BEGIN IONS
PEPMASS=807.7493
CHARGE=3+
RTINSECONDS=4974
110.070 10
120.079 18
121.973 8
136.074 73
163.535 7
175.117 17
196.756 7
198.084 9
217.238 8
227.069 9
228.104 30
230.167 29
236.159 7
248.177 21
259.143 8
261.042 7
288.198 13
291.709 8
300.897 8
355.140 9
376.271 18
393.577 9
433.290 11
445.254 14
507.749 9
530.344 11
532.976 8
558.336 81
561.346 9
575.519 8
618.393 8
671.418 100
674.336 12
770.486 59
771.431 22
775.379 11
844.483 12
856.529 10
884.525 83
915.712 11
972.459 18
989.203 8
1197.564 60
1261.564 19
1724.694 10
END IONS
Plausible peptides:
* [TMT6plex]-TNLIVNYLPQNM[Oxidation]TQEELR | very strong, 99%
Mods: a TMT 6/10/11-plex tag on the N-terminus and oxidation on M12
Theoretical neutral mass: 2420.2573 Da
Bonds covered: 10 of 17
Explained peaks:
175.117: y(1)+
288.198: y(2)+
674.336: y(5)+
775.379: y(6)+
1261.564: y(10)+
445.254: b(2)+
558.336: b(3)+
671.418: b(4)+
770.486: b(5)+
884.525: b(6)+
972.459: y(8)-CH4SO+
1197.564: y(10)-CH4SO+
530.344: a(3)+
856.529: a(6)+
136.074: Imm-Y
230.167: tag ion

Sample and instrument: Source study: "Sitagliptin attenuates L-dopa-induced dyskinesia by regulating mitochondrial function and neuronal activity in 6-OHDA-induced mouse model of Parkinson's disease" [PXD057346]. Organism(s): Mus musculus. Conditions of this sample: run type: fraction series; material: striatum; mixed conditions: vehicle + L-dopa and sitagliptin + L-dopa; fraction: fraction 09. The proteins underwent trypsin digestion. Mass spectrometer: Orbitrap Exploris 240. Fragmentation method: HCD.